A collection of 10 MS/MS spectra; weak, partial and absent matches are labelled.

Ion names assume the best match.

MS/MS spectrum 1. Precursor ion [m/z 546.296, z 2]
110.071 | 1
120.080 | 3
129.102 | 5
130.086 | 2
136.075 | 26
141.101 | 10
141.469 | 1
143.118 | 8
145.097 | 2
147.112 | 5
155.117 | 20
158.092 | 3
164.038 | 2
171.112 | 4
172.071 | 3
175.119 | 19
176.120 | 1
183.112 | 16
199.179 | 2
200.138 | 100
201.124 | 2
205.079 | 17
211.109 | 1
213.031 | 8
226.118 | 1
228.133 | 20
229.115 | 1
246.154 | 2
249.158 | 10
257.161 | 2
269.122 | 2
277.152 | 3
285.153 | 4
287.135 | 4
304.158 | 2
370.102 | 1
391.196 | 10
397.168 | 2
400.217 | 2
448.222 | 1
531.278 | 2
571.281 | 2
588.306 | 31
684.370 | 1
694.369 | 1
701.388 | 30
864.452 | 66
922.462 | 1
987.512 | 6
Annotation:
m/z 175.119: y1
m/z 304.158: y2
m/z 531.278: y4
m/z 588.306: y5
m/z 701.388: y6
m/z 864.452: y7
m/z 228.133: b2
m/z 391.196: b3
m/z 158.092: y1-NH3
m/z 287.135: y2-NH3
m/z 400.217: y3-NH3
m/z 571.281: y5-NH3
m/z 684.370: y6-NH3
m/z 211.109: b2-NH3
m/z 200.138: a2
m/z 143.118: internal IG-CO
m/z 171.112: internal IG
m/z 172.071: internal GN
m/z 249.158: internal IY-CO
m/z 277.152: internal IY
m/z 285.153: internal IGN
m/z 136.075: Imm-Y
m/z 176.120: y1 isotope
Best candidate: NIYIGNIER
Reliability: fairly high
Alternative assignments: -

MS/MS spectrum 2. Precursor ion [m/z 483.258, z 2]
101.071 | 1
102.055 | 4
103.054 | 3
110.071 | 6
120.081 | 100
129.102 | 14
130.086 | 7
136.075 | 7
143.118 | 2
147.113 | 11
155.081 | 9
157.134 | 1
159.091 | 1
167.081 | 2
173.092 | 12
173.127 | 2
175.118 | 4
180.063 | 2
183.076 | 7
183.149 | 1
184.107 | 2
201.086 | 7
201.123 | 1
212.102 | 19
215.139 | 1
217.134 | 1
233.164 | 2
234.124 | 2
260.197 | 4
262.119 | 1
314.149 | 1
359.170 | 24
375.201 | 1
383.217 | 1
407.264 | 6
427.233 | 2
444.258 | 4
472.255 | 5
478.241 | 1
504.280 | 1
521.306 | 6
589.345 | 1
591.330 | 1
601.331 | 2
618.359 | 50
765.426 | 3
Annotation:
m/z 147.113: y1
m/z 260.197: y2
m/z 407.264: y3
m/z 521.306: y4
m/z 618.359: y5
m/z 765.426: y6
m/z 383.217: y6++
m/z 201.086: b2
m/z 129.102: y1-H2O
m/z 130.086: y1-NH3
m/z 504.280: y4-NH3
m/z 601.331: y5-NH3
m/z 183.076: b2-H2O
m/z 102.055: a1
m/z 173.092: a2
m/z 184.107: internal PN-CO
m/z 212.102: internal PN
m/z 234.124: internal NF-CO
m/z 262.119: internal NF
m/z 359.170: internal FPN
m/z 375.201: internal NFL
m/z 472.255: internal PNFL
m/z 120.081: Imm-F
Best candidate: EAFPNFLK
Reliability: high
Alternative assignments: -

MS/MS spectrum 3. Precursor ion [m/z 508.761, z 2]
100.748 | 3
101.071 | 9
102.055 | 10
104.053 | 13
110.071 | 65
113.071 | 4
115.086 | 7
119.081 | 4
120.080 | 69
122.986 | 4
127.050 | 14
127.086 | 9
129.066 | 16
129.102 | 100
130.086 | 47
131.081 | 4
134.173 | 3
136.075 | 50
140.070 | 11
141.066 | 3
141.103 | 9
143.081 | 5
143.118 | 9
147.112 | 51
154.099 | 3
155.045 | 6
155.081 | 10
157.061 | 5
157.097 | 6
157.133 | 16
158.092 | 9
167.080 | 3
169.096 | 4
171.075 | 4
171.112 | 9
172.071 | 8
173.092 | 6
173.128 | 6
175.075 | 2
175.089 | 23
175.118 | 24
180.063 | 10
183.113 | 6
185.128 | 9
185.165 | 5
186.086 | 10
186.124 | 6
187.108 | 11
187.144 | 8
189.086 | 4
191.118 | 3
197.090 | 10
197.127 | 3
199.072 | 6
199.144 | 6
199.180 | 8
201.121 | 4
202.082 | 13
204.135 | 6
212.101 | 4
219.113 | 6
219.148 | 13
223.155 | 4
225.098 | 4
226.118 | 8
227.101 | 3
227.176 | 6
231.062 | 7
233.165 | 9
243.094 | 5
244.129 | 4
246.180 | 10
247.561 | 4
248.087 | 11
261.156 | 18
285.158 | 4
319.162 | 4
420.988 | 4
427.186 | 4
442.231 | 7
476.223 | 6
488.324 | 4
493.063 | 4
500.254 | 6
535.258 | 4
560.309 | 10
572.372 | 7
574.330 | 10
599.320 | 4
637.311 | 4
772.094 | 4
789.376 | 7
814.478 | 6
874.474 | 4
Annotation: none
Best candidate: no peptide assigned

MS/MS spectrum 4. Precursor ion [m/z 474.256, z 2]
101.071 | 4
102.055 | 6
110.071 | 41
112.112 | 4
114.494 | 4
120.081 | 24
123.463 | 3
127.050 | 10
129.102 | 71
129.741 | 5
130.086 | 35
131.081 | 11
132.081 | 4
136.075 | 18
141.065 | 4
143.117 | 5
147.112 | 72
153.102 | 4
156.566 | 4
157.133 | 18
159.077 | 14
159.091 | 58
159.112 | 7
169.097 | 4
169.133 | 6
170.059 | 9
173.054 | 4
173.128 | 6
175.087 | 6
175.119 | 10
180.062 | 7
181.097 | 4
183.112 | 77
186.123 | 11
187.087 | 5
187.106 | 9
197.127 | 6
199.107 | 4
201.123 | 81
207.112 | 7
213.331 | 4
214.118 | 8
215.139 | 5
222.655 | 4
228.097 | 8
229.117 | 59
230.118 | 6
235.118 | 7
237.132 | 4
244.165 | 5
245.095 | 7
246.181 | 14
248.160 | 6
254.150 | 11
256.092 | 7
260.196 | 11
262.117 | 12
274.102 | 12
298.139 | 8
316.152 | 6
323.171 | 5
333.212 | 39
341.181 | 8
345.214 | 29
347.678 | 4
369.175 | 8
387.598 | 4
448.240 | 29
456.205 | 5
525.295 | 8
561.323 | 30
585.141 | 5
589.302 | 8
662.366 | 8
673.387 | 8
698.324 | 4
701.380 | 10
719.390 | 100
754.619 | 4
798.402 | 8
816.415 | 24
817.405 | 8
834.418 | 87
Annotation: none
Best candidate: unknown

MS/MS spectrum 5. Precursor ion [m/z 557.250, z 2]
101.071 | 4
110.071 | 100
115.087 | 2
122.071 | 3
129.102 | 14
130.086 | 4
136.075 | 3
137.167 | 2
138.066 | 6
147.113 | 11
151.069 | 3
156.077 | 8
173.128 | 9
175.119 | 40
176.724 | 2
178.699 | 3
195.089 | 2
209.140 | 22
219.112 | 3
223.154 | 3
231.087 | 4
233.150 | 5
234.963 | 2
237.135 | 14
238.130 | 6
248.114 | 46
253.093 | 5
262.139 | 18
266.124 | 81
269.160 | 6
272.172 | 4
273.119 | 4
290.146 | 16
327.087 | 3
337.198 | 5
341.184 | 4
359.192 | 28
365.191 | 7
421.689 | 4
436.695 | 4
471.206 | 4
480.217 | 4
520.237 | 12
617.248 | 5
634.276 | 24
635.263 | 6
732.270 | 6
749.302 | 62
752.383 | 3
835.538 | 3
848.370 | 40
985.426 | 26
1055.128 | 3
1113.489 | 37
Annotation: none
Best candidate: unknown

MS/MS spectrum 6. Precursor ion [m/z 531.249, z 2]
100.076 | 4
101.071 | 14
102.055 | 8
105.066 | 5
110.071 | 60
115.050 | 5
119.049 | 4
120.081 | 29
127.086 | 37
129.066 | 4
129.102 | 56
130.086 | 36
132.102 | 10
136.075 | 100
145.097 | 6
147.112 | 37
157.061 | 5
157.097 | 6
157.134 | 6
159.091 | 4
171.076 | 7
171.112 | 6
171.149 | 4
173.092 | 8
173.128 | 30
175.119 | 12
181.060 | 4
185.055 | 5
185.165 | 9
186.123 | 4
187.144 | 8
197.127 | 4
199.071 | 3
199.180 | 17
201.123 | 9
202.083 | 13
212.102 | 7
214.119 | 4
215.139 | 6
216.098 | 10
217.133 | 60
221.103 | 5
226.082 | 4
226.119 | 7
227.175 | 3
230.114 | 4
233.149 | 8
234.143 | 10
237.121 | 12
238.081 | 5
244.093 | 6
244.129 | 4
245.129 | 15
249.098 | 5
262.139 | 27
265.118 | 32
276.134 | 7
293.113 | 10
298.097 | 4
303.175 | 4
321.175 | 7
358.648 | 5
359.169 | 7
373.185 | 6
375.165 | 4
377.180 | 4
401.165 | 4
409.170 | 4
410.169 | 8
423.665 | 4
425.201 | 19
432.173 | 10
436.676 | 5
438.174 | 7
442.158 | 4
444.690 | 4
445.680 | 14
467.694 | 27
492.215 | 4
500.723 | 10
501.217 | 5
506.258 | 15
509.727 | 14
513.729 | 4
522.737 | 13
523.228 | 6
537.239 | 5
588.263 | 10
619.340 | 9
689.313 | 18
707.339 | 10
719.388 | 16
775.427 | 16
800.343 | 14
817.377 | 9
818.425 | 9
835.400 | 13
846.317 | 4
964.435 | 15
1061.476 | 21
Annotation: none
Best candidate: no reliable match

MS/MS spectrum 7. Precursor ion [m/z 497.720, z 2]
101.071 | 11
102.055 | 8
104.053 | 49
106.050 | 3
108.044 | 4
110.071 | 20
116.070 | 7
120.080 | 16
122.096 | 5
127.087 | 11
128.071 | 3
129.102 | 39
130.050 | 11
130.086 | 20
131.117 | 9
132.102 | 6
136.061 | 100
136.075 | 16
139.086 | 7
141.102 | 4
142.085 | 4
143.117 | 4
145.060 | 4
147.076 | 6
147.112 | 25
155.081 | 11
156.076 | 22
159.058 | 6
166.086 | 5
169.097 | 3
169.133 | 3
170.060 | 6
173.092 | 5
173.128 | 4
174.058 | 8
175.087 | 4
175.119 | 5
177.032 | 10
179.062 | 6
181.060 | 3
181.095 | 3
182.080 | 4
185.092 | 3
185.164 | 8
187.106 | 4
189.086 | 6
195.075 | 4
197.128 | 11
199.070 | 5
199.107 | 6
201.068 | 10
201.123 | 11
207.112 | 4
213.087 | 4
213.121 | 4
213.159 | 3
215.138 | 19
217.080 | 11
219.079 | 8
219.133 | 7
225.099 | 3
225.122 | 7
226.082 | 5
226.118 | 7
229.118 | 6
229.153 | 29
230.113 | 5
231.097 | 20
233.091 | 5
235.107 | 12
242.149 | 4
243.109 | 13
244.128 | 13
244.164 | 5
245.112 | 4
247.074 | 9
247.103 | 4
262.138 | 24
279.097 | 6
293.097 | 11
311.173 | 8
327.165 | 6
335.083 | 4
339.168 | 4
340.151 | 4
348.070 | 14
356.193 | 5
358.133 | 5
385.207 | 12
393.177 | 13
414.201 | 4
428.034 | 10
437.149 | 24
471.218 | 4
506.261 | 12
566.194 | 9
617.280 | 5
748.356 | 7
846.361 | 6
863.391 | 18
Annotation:
m/z 147.112: y1
m/z 262.138: y2
m/z 393.177: y3
m/z 506.261: y4
m/z 748.356: y6
m/z 863.391: y7
m/z 247.074: b2
m/z 129.102: y1-H2O
m/z 130.086: y1-NH3
m/z 244.128: y2-H2O
m/z 245.112: y2-NH3
m/z 846.361: y7-NH3
m/z 219.079: a2
m/z 356.193: internal NQL
m/z 358.133: internal DNQ
m/z 471.218: internal DNQL
m/z 101.071: Imm-Q
m/z 104.053: Imm-M
Best candidate: MDNQLMDK
Reliability: fairly high
Alternative assignments: -

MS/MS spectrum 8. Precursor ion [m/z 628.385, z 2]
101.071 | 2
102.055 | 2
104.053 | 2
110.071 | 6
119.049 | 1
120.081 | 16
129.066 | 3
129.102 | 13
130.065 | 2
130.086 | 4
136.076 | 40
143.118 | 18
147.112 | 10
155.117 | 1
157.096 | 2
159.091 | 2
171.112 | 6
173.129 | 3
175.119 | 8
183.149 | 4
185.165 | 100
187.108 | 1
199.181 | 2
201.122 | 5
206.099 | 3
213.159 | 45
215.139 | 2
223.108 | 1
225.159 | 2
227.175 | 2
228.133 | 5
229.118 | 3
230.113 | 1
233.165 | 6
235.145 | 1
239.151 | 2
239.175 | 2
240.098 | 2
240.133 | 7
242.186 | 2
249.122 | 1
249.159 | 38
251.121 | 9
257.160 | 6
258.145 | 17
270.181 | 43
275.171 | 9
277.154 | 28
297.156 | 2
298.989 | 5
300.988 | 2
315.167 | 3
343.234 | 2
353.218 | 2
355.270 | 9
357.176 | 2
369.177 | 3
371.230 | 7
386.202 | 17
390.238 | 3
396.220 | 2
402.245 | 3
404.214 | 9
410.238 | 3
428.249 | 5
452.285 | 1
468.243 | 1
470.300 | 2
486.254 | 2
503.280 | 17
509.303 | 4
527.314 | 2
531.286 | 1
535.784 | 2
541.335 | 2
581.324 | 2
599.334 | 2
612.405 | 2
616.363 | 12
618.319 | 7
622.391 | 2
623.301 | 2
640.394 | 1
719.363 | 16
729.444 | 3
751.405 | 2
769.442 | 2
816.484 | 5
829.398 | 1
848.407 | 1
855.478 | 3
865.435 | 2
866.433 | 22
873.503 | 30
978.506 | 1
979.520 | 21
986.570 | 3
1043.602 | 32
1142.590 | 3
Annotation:
m/z 147.112: y1
m/z 503.280: y5
m/z 616.363: y6
m/z 873.503: y8
m/z 171.112: b2
m/z 270.181: b3
m/z 640.394: b6
m/z 129.102: y1-H2O
m/z 130.086: y1-NH3
m/z 201.122: y2-NH3
m/z 428.249: y4-H2O
m/z 486.254: y5-NH3
m/z 599.334: y6-NH3
m/z 622.391: b6-H2O
m/z 143.118: a2
m/z 242.186: a3
m/z 612.405: a6
m/z 353.218: internal LEK-H2O
m/z 357.176: internal GVEA
m/z 371.230: internal LEK
m/z 102.055: Imm-E
Best candidate: GIVLEKIGVEAK
Reliability: medium
Alternative assignments: -

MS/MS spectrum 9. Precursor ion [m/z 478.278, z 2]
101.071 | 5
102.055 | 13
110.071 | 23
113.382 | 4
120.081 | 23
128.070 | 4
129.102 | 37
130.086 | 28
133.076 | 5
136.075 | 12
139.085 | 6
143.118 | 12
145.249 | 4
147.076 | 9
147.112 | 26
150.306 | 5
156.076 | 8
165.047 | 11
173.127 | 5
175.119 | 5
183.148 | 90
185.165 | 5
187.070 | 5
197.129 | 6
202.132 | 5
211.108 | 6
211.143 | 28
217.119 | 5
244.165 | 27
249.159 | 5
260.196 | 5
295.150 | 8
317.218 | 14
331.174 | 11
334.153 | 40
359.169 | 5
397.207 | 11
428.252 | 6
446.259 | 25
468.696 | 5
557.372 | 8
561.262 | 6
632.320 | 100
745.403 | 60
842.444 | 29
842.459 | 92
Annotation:
m/z 147.112: y1
m/z 632.320: y5
m/z 745.403: y6
m/z 842.459: y7
m/z 211.143: b2
m/z 129.102: y1-H2O
m/z 130.086: y1-NH3
m/z 183.148: a2
m/z 101.071: Imm-Q
m/z 102.055: Imm-E
Best candidate: LPLEDLQK
Reliability: medium
Alternative assignments: -

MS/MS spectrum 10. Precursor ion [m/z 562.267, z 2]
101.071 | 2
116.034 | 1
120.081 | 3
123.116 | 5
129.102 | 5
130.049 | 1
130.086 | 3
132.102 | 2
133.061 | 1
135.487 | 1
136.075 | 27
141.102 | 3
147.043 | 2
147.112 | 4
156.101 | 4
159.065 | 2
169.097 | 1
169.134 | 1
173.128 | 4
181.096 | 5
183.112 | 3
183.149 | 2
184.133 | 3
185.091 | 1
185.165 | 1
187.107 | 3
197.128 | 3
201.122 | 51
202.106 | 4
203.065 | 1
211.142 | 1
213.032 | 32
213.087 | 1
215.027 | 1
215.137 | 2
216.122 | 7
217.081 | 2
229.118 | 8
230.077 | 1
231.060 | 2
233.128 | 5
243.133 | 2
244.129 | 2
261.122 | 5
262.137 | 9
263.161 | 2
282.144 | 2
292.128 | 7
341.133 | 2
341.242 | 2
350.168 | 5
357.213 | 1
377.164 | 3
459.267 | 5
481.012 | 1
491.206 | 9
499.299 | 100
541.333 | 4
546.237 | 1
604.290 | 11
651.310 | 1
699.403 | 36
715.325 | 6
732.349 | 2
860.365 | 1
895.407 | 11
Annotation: none
Best candidate: unknown

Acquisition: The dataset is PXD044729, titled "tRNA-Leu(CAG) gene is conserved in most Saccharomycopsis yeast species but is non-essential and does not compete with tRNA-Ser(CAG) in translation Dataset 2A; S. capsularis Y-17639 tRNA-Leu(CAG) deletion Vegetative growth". Sample: Saccharomycopsis capsularis. Protease for the digest: trypsin. The experiment used Q Exactive as its mass spectrometer. The software merged each recognised isotope cluster into one peak at charge 1.